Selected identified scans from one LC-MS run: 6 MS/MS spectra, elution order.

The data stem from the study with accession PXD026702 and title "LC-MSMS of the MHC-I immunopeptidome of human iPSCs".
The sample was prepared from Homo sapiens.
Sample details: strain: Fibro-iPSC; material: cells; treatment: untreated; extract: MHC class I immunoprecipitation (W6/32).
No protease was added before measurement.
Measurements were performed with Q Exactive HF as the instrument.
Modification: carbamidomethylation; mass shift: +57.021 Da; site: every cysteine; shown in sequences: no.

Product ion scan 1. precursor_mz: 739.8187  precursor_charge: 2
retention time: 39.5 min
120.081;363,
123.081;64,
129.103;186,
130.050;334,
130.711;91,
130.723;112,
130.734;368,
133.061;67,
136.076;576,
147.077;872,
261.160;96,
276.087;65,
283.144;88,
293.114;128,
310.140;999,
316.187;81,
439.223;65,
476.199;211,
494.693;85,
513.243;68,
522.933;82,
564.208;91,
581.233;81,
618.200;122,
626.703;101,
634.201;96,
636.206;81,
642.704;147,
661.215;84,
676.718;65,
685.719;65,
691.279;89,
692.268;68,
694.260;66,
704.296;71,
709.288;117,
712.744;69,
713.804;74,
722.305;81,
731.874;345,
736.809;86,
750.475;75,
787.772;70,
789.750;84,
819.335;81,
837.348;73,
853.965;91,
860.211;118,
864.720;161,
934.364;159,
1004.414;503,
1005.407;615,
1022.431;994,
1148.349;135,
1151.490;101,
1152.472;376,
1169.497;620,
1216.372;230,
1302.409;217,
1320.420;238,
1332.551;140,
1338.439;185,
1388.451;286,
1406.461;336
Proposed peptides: {"QHDEAQQNAFYQ": 0.99}
Theoretical neutral mass: 1477.6222 Da
Mass error: +0.4 ppm
Intensity explained: 59%
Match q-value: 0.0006
From protein: Immunoglobulin G-binding protein A (spa, P38507)
Position in protein: 38-49
Precursor neutral mass: 1477.623 Da
Ion assignments: 120.08 -> immonium F | 130.05 -> y(1)-NH3 | 136.08 -> immonium Y | 147.08 -> y(1) | 293.11 -> y(2)-NH3 | 310.14 -> y(2) | 476.20 -> b(8)²⁺ | 564.21 -> b(5)-NH3 | 581.23 -> b(5) | 691.28 -> b(6)-H2O | 692.27 -> b(6)-NH3 | 709.29 -> b(6) | 819.34 -> b(7)-H2O | 837.35 -> b(7) | 934.36 -> b(8)-NH3 | 1004.41 -> b(9)-H2O | 1005.41 -> b(9)-NH3 | 1022.43 -> b(9) | 1151.49 -> b(10)-H2O | 1152.47 -> b(10)-NH3 | 1169.50 -> b(10) | 1332.55 -> b(11)

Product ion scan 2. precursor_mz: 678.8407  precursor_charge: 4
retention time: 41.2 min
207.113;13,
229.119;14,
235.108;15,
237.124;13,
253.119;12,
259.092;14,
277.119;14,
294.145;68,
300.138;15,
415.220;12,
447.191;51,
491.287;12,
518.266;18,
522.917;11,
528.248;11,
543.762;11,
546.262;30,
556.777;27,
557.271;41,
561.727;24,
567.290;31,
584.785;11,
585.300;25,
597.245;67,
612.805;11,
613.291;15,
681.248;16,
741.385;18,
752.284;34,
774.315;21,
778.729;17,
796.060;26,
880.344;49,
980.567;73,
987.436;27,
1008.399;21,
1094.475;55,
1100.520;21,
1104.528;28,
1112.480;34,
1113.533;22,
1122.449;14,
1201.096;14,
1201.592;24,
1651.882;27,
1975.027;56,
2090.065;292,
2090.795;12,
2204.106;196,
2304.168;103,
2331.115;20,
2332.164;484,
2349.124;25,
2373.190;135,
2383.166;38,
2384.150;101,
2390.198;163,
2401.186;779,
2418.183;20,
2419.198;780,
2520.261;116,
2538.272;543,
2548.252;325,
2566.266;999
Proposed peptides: {"KERVVRPDSELGERPPEDNQSFQ": 0.90}
Theoretical neutral mass: 2711.3263 Da
Mass error: +2.7 ppm
Intensity explained: 76%
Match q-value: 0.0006
From protein: Reticulocalbin-1 (RCN1, Q15293)
Position in protein: 35-57
Precursor neutral mass: 2711.334 Da
Ion assignments: 207.11 -> internal-SF-CO | 235.11 -> internal-SF | 277.12 -> y(2)-NH3 | 294.15 -> y(2) | 980.57 -> b(8) | 1100.52 -> y(19)²⁺ | 1201.10 -> b(21)-H2O²⁺ | 1201.59 -> b(21)-NH3²⁺ | 1651.88 -> b(14) | 1975.03 -> b(17) | 2090.07 -> b(18) | 2204.11 -> b(19) | 2304.17 -> a(20) | 2332.16 -> b(20) | 2401.19 -> b(21)-H2O | 2419.20 -> b(21) | 2538.27 -> a(22) | 2548.25 -> b(22)-H2O | 2566.27 -> b(22)
Further peaks fit a co-eluting peptide: EELGRPGEEDLD/2 at m/z 679.81, with 259.09 -> b(2) | 585.30 -> b(5) | 774.32 -> y(7) | 987.44 -> y(9) | 1112.48 -> b(10)

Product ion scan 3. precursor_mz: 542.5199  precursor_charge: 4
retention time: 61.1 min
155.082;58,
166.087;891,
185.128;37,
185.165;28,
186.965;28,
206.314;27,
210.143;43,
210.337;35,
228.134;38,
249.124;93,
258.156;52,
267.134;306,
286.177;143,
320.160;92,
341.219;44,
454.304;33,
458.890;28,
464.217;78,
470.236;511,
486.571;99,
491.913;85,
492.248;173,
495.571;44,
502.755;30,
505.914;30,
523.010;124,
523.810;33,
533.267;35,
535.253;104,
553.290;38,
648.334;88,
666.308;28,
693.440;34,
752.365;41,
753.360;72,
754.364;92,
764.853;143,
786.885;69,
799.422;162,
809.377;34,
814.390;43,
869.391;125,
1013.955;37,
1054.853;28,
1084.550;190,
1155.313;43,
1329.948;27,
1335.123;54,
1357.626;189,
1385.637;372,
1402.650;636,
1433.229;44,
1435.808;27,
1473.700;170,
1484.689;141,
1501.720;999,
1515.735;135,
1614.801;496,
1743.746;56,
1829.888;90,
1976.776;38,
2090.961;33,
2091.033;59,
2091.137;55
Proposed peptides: {"RTPDFHDKYGNAVLASGATF": 0.99}
Theoretical neutral mass: 2166.0494 Da
Mass error: +0.5 ppm
Intensity explained: 59%
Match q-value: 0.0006
From protein: Cytochrome c oxidase subunit 7B, mitochondrial (COX7B, P24311)
Position in protein: 29-48
Precursor neutral mass: 2166.050 Da
Ion assignments: 166.09 -> y(1) | 185.13 -> internal-LA | 249.12 -> y(2)-H2O | 258.16 -> b(2) | 267.13 -> y(2) | 320.16 -> y(3)-H2O | 464.22 -> y(5)-H2O | 470.24 -> b(4) | 535.25 -> y(6)-H2O | 648.33 -> y(7)-H2O | 666.31 -> b(11)²⁺ | 754.36 -> b(6) | 869.39 -> b(7) | 1402.65 -> b(12) | 1484.69 -> b(13)-NH3 | 1501.72 -> b(13) | 1614.80 -> b(14) | 1829.89 -> b(17)

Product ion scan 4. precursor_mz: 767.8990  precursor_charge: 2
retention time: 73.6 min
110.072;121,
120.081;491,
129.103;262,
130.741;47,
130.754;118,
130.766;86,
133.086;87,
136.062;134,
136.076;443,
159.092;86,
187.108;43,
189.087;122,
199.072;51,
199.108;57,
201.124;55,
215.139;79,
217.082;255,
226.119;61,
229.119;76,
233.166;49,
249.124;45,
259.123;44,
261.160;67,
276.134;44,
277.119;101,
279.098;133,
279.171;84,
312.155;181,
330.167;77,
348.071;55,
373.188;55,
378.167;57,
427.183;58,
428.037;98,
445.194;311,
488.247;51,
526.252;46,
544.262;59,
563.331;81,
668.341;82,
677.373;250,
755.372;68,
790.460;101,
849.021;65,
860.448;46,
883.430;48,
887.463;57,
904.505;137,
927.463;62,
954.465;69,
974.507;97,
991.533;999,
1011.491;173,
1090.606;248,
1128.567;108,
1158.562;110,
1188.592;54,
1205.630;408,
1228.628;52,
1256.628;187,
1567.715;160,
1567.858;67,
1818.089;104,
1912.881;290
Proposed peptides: {"DTIDVSNLNRQFL": 0.99}
Theoretical neutral mass: 1533.7787 Da
Mass error: +3.1 ppm
Intensity explained: 57%
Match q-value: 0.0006
Precursor neutral mass: 1533.783 Da
Ion assignments: 120.08 -> immonium F | 187.11 -> internal-VS | 189.09 -> a(2) | 199.07 -> b(2)-H2O | 201.12 -> internal-ID-CO | 215.14 -> internal-TI | 217.08 -> b(2) | 229.12 -> internal-ID | 261.16 -> y(2)-H2O | 276.13 -> internal-QF | 279.17 -> y(2) | 312.16 -> b(3)-H2O | 330.17 -> b(3) | 427.18 -> b(4)-H2O | 445.19 -> b(4) | 526.25 -> b(5)-H2O | 544.26 -> b(5) | 563.33 -> y(4) | 677.37 -> y(5) | 790.46 -> y(6) | 904.51 -> y(7) | 974.51 -> y(8)-NH3 | 991.53 -> y(8) | 1090.61 -> y(9) | 1128.57 -> b(10) | 1188.59 -> y(10)-NH3 | 1205.63 -> y(10) | 1228.63 -> a(11) | 1256.63 -> b(11)

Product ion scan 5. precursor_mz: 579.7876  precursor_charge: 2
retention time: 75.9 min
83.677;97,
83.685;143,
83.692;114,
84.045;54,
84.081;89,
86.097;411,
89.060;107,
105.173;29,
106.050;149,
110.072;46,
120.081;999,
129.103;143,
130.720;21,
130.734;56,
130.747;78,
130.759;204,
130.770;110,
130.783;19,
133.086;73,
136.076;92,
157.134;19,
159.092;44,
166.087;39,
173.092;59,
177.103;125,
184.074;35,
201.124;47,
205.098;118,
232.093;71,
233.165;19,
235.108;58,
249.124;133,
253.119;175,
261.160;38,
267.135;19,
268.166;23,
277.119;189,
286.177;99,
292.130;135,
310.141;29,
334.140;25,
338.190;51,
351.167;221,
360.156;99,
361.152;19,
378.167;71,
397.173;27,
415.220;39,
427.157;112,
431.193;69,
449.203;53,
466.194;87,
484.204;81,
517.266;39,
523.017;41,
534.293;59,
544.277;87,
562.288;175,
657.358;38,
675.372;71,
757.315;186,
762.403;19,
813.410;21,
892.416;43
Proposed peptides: {"FETALLSSGFS": 0.99}
Theoretical neutral mass: 1157.5605 Da
Mass error: +0.2 ppm
Intensity explained: 62%
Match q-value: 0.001
Precursor neutral mass: 1157.561 Da
Ion assignments: 84.05 -> immonium E-H2O | 86.10 -> immonium L/I | 106.05 -> y(1) | 120.08 -> immonium F | 173.09 -> internal-TA | 177.10 -> internal-GF-CO | 201.12 -> internal-LS | 205.10 -> internal-GF | 232.09 -> internal-SSG | 235.11 -> y(2)-H2O | 249.12 -> a(2) | 253.12 -> y(2) | 268.17 -> internal-TAL-H2O | 277.12 -> b(2) | 286.18 -> internal-TAL | 292.13 -> y(3)-H2O | 310.14 -> y(3) | 360.16 -> b(3)-H2O | 378.17 -> b(3) | 397.17 -> y(4) | 415.22 -> internal-ETAL | 431.19 -> b(4)-H2O | 449.20 -> b(4) | 466.19 -> y(5)-H2O | 484.20 -> y(5) | 534.29 -> a(5) | 544.28 -> b(5)-H2O | 562.29 -> b(5) | 657.36 -> b(6)-H2O | 675.37 -> b(6) | 762.40 -> b(7)

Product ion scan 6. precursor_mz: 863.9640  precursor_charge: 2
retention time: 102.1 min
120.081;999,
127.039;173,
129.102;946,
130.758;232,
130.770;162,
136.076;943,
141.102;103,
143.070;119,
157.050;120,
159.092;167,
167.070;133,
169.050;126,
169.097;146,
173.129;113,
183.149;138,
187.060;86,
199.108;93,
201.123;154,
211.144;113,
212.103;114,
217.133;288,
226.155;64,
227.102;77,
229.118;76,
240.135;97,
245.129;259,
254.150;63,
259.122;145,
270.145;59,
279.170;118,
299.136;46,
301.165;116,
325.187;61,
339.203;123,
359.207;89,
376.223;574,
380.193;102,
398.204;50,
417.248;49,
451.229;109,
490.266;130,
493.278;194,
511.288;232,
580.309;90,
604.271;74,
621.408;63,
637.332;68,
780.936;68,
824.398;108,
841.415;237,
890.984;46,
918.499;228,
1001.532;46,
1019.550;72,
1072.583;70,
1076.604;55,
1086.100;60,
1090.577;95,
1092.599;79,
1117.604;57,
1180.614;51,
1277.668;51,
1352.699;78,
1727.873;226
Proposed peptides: {"TAPAGLPSNPLAFNPFL": 0.99}
Theoretical neutral mass: 1725.9090 Da
Mass error: +2.6 ppm
Intensity explained: 31%
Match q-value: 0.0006
From protein: Chromodomain-helicase-DNA-binding protein 7 (CHD7, Q9P2D1)
Position in protein: 2878-2894
Precursor neutral mass: 1725.913 Da
Ion assignments: 120.08 -> immonium F | 240.14 -> internal-APA | 270.15 -> b(3) | 279.17 -> y(2) | 299.14 -> internal-PSN | 325.19 -> internal-NPL | 339.20 -> internal-PAGL | 376.22 -> y(3) | 380.19 -> b(5)-H2O | 398.20 -> b(5) | 490.27 -> y(4) | 493.28 -> b(6)-H2O | 511.29 -> b(6) | 580.31 -> internal-PSNPLA | 637.33 -> y(5) | 1001.53 -> b(11)-H2O | 1019.55 -> b(11) | 1072.58 -> b(12)-H2O